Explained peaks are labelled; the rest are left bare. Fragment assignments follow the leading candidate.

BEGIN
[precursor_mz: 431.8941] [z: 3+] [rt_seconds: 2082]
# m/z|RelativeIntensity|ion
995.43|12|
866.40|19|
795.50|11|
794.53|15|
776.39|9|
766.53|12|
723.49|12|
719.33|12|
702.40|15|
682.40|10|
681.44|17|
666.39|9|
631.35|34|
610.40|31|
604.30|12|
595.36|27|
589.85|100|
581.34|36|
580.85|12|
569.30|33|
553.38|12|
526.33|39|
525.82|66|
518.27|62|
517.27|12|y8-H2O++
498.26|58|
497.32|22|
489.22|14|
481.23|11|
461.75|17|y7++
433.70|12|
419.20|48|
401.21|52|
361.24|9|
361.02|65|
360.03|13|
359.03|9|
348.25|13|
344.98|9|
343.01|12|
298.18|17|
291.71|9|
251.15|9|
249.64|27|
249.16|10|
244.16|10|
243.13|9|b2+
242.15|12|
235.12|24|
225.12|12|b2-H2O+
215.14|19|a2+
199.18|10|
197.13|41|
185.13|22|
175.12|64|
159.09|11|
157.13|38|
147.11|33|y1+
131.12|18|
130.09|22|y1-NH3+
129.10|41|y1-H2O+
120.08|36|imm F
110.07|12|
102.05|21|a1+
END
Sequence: ELETRLEFEK
Certainty: fairly confident
Molecular formula: C57H92N14O20
Mass error: -0.6 ppm
Explained intensity: 15%
Cleavages seen: 3 of 9
Protein's organism: Mus musculus

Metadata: Taxonomy: Mus musculus. Experimental condition: material: primary hepatocytes; genotype: overexpression of human CHCHD2 (adenovirus); extract: co-immunoprecipitation eluate. The proteins had been digested by trypsin. Recorded on Q Exactive HF.